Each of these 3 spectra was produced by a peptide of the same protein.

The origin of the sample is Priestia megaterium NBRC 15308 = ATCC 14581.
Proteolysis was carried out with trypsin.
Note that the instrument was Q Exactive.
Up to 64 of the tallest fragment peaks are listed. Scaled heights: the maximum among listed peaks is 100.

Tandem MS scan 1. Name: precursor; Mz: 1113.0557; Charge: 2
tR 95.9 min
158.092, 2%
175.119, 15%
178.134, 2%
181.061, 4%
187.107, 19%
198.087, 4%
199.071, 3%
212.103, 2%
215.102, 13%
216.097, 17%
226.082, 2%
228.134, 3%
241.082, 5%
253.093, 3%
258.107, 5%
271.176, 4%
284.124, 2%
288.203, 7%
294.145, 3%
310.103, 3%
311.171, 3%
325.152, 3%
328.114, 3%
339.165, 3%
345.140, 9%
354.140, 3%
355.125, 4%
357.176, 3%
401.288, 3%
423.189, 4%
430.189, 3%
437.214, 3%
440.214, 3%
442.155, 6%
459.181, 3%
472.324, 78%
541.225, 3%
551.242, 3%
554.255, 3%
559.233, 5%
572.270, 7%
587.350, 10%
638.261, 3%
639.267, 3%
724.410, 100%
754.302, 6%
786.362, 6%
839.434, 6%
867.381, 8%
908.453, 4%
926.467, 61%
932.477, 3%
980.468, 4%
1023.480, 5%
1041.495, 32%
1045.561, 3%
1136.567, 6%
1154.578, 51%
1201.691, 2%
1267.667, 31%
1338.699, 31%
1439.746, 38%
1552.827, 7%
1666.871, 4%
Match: DVSQENLTAILDSDHDAILR - 0.99
Annotated peaks: 158.092 y1-NH3 | 175.119 y1 | 187.107 a2 | 198.087 int SQ-H2O | 215.102 b2 | 216.097 int SQ | 228.134 int NL | 253.093 int DH | 258.107 int QE | 271.176 y2-NH3 | 284.124 b3-H2O | 288.203 y2 | 339.165 int ENL-H2O | 345.140 int SQE | 357.176 int ENL | 401.288 y3 | 430.189 b4 | 437.214 int HDAI | 459.181 int SQEN | 472.324 y4 | 541.225 b5-H2O | 559.233 b5 | 587.350 y5 | 724.410 y6 | 786.362 b7 | 839.434 y7 | 908.453 y8-H2O | 926.467 y8 | 1023.480 y9-H2O | 1041.495 y9 | 1136.567 y10-H2O | 1154.578 y10 | 1267.667 y11 | 1338.699 y12 | 1439.746 y13 | 1552.827 y14 | 1666.871 y15

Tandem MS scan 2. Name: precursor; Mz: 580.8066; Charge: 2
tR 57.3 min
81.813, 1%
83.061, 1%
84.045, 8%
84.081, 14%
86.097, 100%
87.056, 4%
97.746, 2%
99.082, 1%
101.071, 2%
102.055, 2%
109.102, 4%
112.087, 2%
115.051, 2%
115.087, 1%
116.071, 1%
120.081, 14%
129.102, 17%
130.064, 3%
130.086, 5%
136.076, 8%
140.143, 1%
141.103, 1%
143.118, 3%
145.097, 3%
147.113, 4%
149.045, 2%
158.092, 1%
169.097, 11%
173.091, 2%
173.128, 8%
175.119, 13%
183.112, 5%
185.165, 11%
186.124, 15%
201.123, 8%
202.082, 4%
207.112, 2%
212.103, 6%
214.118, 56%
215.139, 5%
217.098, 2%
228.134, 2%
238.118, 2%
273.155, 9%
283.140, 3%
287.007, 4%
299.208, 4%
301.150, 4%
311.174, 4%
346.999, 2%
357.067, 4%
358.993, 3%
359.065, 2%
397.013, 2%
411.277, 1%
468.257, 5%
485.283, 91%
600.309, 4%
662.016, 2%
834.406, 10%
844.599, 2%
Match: GGVISFDPNVR - 0.99
Annotated peaks: 86.097 immonium L/I | 87.056 a2 | 112.087 immonium R-NH3 | 115.051 b2 | 120.081 immonium F | 158.092 y1-NH3 | 173.128 int IS-CO | 175.119 y1 | 183.112 int IS-H2O | 186.124 a3 | 201.123 int IS | 212.103 int PN | 214.118 b3 | 311.174 int PNV | 468.257 y4-NH3 | 485.283 y4 | 600.309 y5 | 834.406 y7

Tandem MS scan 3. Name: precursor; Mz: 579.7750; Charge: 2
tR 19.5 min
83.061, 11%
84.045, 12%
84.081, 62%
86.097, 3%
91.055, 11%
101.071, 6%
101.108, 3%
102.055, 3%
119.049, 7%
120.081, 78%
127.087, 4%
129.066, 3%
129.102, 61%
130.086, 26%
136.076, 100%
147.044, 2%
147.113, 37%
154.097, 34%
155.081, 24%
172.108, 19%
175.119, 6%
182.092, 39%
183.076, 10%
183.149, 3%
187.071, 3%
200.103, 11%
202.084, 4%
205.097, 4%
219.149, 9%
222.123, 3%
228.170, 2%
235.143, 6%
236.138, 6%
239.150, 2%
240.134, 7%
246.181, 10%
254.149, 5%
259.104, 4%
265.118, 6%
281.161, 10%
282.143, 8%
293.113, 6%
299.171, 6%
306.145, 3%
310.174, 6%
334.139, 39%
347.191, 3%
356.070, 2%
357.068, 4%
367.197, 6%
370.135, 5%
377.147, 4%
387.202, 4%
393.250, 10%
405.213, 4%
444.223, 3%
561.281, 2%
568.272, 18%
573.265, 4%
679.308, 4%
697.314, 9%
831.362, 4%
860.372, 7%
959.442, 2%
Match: QAVYESNGYK - 0.99
Annotated peaks: 84.045 immonium E-H2O | 84.081 immonium K-NH3 | 101.071 a1 | 101.108 immonium K | 102.055 immonium E | 129.102 y1-H2O | 130.086 y1-NH3 | 136.076 immonium Y | 147.113 y1 | 172.108 a2 | 182.092 b2-H2O | 183.076 b2-NH3 | 200.103 b2 | 259.104 int SNG | 265.118 int YE-CO | 281.161 b3-H2O | 282.143 b3-NH3 | 293.113 int YE | 299.171 b3 | 310.174 y2 | 367.197 y3 | 444.223 b4-H2O | 568.272 y5 | 573.265 b5-H2O | 679.308 y6-H2O | 697.314 y6 | 831.362 b8-H2O | 860.372 y7 | 959.442 y8

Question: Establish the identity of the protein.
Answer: PfkB carbohydrate kinase family protein (BG04_3460, A0A0B6AK37).

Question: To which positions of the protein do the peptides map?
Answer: GGVISFDPNVR (158-168), QAVYESNGYK (238-247), DVSQENLTAILDSDHDAILR (272-291).

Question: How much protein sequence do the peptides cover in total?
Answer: Of the 325 residues in the protein, the peptides cover 41, or 13%.